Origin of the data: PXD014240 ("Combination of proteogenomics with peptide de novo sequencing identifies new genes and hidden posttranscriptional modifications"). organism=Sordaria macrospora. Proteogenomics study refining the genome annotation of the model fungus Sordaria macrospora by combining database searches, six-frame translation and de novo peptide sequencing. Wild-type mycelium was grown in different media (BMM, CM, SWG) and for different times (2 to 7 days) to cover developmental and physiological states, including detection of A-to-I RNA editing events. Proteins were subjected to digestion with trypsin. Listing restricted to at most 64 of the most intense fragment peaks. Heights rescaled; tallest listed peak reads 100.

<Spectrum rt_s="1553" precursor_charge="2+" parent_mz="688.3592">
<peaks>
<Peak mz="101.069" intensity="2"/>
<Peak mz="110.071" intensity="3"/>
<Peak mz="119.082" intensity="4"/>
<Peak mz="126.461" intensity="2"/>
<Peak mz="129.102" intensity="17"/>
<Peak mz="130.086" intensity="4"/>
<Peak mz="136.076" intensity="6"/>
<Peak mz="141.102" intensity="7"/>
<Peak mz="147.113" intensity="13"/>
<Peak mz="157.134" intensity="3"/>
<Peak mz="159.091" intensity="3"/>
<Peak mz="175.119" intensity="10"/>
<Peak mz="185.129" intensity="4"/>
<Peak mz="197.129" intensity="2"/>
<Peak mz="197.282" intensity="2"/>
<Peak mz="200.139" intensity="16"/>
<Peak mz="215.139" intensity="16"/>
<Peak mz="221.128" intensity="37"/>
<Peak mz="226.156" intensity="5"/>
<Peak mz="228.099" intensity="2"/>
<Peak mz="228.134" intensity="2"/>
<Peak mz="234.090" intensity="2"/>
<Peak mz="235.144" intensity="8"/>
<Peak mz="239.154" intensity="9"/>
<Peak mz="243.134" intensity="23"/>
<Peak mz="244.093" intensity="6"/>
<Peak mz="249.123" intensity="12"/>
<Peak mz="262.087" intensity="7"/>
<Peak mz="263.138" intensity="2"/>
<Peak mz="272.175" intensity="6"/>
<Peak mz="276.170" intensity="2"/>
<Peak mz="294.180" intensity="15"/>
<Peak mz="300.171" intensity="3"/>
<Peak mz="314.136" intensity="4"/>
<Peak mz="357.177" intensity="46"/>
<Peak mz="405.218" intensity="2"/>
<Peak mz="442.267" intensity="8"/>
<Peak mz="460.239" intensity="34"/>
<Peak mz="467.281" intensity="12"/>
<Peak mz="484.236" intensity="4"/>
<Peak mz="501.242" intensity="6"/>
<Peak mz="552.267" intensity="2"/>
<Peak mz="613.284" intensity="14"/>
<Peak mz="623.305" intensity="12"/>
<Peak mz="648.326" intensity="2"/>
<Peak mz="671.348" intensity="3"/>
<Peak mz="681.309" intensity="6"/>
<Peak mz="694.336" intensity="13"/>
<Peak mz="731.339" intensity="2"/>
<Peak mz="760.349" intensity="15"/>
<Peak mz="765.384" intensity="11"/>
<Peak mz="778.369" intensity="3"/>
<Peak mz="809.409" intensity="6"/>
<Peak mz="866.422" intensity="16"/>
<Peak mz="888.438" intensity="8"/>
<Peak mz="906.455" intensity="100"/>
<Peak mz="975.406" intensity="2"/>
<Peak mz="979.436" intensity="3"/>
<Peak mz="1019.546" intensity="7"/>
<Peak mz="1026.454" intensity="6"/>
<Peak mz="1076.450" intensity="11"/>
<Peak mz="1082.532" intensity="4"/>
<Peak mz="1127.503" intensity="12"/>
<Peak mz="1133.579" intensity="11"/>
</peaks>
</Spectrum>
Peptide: LENIPKEEEFK - very strong
Chemical formula: C62H98N14O21
Error: +0.5 ppm
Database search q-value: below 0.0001
Protein's organism: Sordaria macrospora
Precursor neutral mass: 1374.704 Da
Peak annotations: y1-H2O at 129.102 | y1-NH3 at 130.086 | y1 at 147.113 | NI-CO internal at 200.139 | a2 at 215.139 | PK internal at 226.156 | NI internal at 228.134 | b2 at 243.134 | EN internal at 244.093 | y2-H2O at 276.170 | y2 at 294.180 | b3 at 357.177 | y3-H2O at 405.218 | y4 at 552.267 | PKEEE internal at 613.284 | y10-NH3²⁺ at 623.305 | y5 at 681.309 | PKEEEF internal at 760.349 | y6 at 809.409 | y7-H2O at 888.438 | y7 at 906.455 | y8 at 1019.546 | b9 at 1082.532 | y9 at 1133.579